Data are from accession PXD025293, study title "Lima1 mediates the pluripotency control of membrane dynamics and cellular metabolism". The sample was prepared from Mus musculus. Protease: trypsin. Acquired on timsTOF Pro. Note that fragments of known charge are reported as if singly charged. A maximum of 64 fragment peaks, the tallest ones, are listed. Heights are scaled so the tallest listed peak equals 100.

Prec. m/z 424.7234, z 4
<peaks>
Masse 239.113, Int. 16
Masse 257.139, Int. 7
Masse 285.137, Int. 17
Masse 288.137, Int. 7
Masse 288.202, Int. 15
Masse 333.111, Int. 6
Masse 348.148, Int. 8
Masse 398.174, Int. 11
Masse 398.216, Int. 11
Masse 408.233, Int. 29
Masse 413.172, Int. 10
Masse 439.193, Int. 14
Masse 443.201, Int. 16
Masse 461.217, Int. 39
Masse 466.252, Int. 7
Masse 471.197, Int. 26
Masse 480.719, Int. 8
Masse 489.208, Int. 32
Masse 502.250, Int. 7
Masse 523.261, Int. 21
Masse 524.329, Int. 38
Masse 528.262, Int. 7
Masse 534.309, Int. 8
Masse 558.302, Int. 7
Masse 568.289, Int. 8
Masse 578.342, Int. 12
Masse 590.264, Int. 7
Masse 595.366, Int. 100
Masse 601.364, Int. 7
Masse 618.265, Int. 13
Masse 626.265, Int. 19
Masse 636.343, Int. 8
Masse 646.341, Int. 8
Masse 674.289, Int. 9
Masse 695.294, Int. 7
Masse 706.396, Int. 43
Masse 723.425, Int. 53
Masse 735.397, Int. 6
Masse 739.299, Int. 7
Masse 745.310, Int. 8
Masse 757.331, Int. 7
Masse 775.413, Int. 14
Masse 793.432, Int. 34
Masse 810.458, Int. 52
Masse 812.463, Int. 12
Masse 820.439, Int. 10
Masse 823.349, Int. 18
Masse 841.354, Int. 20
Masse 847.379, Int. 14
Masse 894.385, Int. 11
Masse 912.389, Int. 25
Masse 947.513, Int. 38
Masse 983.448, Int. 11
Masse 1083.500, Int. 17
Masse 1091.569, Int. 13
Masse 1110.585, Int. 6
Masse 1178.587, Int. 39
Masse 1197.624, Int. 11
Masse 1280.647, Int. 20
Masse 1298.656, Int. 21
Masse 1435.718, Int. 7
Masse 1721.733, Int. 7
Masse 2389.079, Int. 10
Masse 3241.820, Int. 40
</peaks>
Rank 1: LFHTSYHSQAVHIR, probability 0.99
PTMs: none
Elemental formula: C77H114N24O20
Calculated mass: 1694.8641 Da
Error: +0.2 ppm
Bond coverage: 10 of 13
Taxon: Mus musculus
Order not fixed by the main ion series: T4-S5, V11-H12, I13-R14
Fragment assignments:
<peaks>
Masse 239.113, Int. 16 "int HT"
Masse 257.139, Int. 7 "n/a"
Masse 285.137, Int. 17 "n/a"
Masse 288.137, Int. 7 "n/a"
Masse 288.202, Int. 15 "y2"
Masse 333.111, Int. 6 "n/a"
Masse 348.148, Int. 8 "n/a"
Masse 398.174, Int. 11 "n/a"
Masse 398.216, Int. 11 "b3"
Masse 408.233, Int. 29 "y3-NH3"
Masse 413.172, Int. 10 "n/a"
Masse 439.193, Int. 14 "n/a"
Masse 443.201, Int. 16 "n/a"
Masse 461.217, Int. 39 "n/a"
Masse 466.252, Int. 7 "n/a"
Masse 471.197, Int. 26 "n/a"
Masse 480.719, Int. 8 "n/a"
Masse 489.208, Int. 32 "int HTSY"
Masse 502.250, Int. 7 "n/a"
Masse 523.261, Int. 21 "n/a"
Masse 524.329, Int. 38 "y4"
Masse 528.262, Int. 7 "y13^3+"
Masse 534.309, Int. 8 "n/a"
Masse 558.302, Int. 7 "n/a"
Masse 568.289, Int. 8 "b5-H2O"
Masse 578.342, Int. 12 "y5-NH3"
Masse 590.264, Int. 7 "n/a"
Masse 595.366, Int. 100 "y5"
Masse 601.364, Int. 7 "n/a"
Masse 618.265, Int. 13 "n/a"
Masse 626.265, Int. 19 "n/a"
Masse 636.343, Int. 8 "n/a"
Masse 646.341, Int. 8 "n/a"
Masse 674.289, Int. 9 "n/a"
Masse 695.294, Int. 7 "n/a"
Masse 706.396, Int. 43 "y6-NH3"
Masse 723.425, Int. 53 "y6"
Masse 735.397, Int. 6 "n/a"
Masse 739.299, Int. 7 "n/a"
Masse 745.310, Int. 8 "n/a"
Masse 757.331, Int. 7 "n/a"
Masse 775.413, Int. 14 "n/a"
Masse 793.432, Int. 34 "y7-NH3"
Masse 810.458, Int. 52 "y7"
Masse 812.463, Int. 12 "n/a"
Masse 820.439, Int. 10 "n/a"
Masse 823.349, Int. 18 "n/a"
Masse 841.354, Int. 20 "n/a"
Masse 847.379, Int. 14 "n/a"
Masse 894.385, Int. 11 "n/a"
Masse 912.389, Int. 25 "n/a"
Masse 947.513, Int. 38 "y8"
Masse 983.448, Int. 11 "n/a"
Masse 1083.500, Int. 17 "b9-H2O"
Masse 1091.569, Int. 13 "n/a"
Masse 1110.585, Int. 6 "y9"
Masse 1178.587, Int. 39 "n/a"
Masse 1197.624, Int. 11 "n/a"
Masse 1280.647, Int. 20 "y11-H2O"
Masse 1298.656, Int. 21 "y11"
Masse 1435.718, Int. 7 "y12"
Masse 1721.733, Int. 7 "n/a"
Masse 2389.079, Int. 10 "n/a"
Masse 3241.820, Int. 40 "n/a"
</peaks>